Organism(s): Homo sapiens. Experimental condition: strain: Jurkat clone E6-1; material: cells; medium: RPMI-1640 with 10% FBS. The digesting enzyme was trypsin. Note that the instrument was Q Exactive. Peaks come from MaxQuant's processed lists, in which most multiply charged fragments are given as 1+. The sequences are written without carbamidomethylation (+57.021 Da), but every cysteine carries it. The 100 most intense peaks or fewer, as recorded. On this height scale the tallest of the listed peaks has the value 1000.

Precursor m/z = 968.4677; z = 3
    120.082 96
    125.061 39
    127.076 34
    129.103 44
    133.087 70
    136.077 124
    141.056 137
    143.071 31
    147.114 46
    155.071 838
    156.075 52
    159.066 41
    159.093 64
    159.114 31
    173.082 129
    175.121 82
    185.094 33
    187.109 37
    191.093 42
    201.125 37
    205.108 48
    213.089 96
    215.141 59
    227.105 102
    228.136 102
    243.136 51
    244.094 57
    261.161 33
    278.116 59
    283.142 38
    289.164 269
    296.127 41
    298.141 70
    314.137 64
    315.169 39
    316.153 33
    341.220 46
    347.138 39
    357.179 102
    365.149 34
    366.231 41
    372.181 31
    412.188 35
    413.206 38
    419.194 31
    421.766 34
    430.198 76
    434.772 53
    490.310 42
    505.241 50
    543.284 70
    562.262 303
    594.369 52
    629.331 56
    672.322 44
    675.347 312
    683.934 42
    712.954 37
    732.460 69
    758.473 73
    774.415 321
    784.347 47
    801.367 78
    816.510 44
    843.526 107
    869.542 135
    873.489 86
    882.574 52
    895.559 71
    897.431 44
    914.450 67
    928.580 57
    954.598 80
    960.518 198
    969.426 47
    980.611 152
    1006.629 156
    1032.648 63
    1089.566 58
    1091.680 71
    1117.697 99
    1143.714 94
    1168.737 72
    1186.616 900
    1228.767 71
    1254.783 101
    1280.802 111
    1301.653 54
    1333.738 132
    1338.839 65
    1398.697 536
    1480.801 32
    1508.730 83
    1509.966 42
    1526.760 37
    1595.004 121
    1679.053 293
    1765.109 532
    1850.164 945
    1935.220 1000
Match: DSLNLEEIYNSVQPDPESVVLGTDGGR, 0.99
Elemental formula: C123H195N33O48 | Theoretical neutral mass: 2902.3832 Da | Bond coverage: 19 of 26 | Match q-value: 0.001 | Specificity: one end was not made by the enzyme | Stretches of unproven order: D1-L3, Y9-V12, T23-D24
Identified fragments: {"136.077": "imm Y", "175.121": "y1+", "289.164": "y3+", "296.127": "int PES-H2O", "298.141": "b3-H2O+", "314.137": "int PES", "315.169": "int SLN", "316.153": "b3+", "341.220": "int LNL", "347.138": "int YNS-H2O", "357.179": "int NLE", "365.149": "int YNS", "372.181": "int LEE", "412.188": "b4-H2O+", "413.206": "int PESV", "430.198": "b4+", "505.241": "y5+", "543.284": "b5+", "562.262": "y6+", "672.322": "b6+", "675.347": "y7+", "774.415": "y8+", "784.347": "b7-NH3+", "801.367": "b7+", "873.489": "y9+", "897.431": "b8-NH3+", "914.450": "b8+", "960.518": "y10+", "1089.566": "y11+", "1186.616": "y12+", "1301.653": "y13+", "1398.697": "y14+", "1526.760": "y15+"}